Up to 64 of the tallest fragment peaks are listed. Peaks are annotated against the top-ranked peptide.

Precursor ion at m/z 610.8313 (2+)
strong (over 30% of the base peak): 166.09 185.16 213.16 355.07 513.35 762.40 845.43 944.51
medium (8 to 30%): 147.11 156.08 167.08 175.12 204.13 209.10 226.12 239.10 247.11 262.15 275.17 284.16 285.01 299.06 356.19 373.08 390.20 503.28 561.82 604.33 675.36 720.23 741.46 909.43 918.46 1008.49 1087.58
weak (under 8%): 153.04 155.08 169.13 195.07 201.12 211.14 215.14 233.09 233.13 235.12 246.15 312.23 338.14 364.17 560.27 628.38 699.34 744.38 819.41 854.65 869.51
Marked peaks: 147.11: y1, 204.13: y2, 275.17: y3, 390.20: y4, 503.28: y5, 604.33: y6, 675.36: y7, 762.40: y8, 909.43: y9, 1008.49: y10, 213.16: b2, 312.23: b3, 744.38: y8-H2O, 845.43: y9-CH4SO, 944.51: y10-CH4SO, 185.16: a2, 215.14: internal TL, 247.11: internal VM[+15.9949]
Leading candidate: VIVM[+15.9949]SATLDAGK (near certain)
Calculated monoisotopic mass: 1219.6482 Da
From protein: ATP-dependent RNA helicase DHX15 (DHX15, O43143)
Location: 288-299
Observed mass: 1219.648 Da

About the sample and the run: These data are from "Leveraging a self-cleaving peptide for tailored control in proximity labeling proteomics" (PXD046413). The sample originates from Homo sapiens. Sample conditions: material: cells; extract: streptavidin pull-down of biotinylated proteins. Cleaved with trypsin. The mass spectrometer used for acquisition was Q Exactive HF. Fragments with a clear isotope pattern were recalculated as singly charged ions.